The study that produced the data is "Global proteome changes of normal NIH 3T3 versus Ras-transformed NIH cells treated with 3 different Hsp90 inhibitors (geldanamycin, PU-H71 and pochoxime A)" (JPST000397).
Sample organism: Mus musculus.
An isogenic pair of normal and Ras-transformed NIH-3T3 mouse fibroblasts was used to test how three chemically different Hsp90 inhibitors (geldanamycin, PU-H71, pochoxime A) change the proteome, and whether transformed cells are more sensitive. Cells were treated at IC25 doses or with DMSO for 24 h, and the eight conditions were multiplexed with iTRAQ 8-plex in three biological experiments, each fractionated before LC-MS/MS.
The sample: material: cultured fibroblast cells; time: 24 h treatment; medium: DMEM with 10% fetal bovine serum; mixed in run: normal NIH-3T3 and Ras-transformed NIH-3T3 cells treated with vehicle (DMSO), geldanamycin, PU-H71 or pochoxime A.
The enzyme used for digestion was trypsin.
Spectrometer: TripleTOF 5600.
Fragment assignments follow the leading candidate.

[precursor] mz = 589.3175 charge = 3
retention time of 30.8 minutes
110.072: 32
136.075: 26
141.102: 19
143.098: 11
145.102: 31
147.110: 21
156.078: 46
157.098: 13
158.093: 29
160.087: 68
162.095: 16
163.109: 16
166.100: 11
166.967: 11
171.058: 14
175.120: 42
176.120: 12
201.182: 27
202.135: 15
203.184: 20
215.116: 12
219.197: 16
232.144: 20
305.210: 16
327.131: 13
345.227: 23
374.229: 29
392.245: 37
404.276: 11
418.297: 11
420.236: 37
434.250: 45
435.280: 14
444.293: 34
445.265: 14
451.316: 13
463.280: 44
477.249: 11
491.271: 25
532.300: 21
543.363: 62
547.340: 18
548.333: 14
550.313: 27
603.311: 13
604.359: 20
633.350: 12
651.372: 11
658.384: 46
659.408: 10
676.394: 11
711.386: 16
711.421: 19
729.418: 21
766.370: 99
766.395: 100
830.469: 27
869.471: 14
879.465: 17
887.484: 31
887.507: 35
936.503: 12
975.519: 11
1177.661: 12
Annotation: 158.093 y1-17; 175.120 y1; 215.116 y2-17; 232.144 y2; 345.227 y3; 392.245 b1; 435.280 a2; 444.293 y4; 445.265 b2-18; 463.280 b2; 532.300 b3-18; 543.363 y5; 550.313 b3; 633.350 b4-18; 651.372 b4; 658.384 y6; 711.421 y7-18; 729.418 y7; 766.395 b5; 830.469 y8; 869.471 y9-18; 879.465 b6; 887.484 y9; 936.503 b7
Best match: (itraq8)-SASTDLGTADVVLGR (confidence 90%)
Modifications: an iTRAQ 8-plex tag on the N-terminus | Chemical formula: C67[13C]7H128N21[15N]O27 | Mass error: -12.3 ppm | Explained intensity: 43% | Cleavages seen: 14 of 14 | Protein: R3H domain-containing protein 2 (R3hdm2, Q80TM6) | Residues: 921-935 | Residues the ladder does not order: none